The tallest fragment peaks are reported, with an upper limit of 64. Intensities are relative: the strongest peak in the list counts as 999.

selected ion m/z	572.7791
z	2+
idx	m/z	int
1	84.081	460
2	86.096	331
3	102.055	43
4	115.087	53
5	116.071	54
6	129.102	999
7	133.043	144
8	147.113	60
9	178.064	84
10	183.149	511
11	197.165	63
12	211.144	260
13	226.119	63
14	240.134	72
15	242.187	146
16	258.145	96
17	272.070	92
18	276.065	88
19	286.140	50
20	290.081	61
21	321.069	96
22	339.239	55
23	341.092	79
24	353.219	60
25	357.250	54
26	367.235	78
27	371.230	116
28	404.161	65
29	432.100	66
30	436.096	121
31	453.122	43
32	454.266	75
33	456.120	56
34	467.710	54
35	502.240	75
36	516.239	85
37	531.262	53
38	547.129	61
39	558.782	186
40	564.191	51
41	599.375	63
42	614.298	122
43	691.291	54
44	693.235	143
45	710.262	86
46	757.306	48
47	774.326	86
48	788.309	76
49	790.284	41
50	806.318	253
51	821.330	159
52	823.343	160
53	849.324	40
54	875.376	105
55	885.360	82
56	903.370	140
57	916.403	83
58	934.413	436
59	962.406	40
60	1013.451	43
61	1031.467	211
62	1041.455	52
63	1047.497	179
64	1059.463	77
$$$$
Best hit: IPKLM[Oxidation]M[Oxidation]AT[Phospho]K
ID confidence: 99%
Modified residues: oxidation on M5, oxidation on M6 and phosphorylation on T8
Chemical formula: C46H86N11O16PS2
Precursor error: +0.3 ppm
Order not fixed by the main ion series: M5-T8
Matched peaks: 84.081 (imm. K-NH3), 86.096 (imm. L/I), 129.102 (y1-H2O), 147.113 (y1), 183.149 (a2), 211.144 (b2), 339.239 (b3), 467.710 (y7++), 516.239 (y8++), 547.129 (internal M[Oxidation]M[Oxidation]AT[Phospho]), 693.235 (y5), 788.309 (y6-H2O), 806.318 (y6), 916.403 (y7-H2O), 934.413 (y7), 1013.451 (y8-H2O), 1031.467 (y8)

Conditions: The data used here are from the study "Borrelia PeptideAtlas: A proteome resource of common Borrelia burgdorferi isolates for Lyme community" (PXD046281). The sample material stems from Borreliella burgdorferi. Conditions of this sample: run type: fraction series; strain: B31-5A4; extract: total proteome, high pH reversed-phase fractionation; fraction: fraction 11.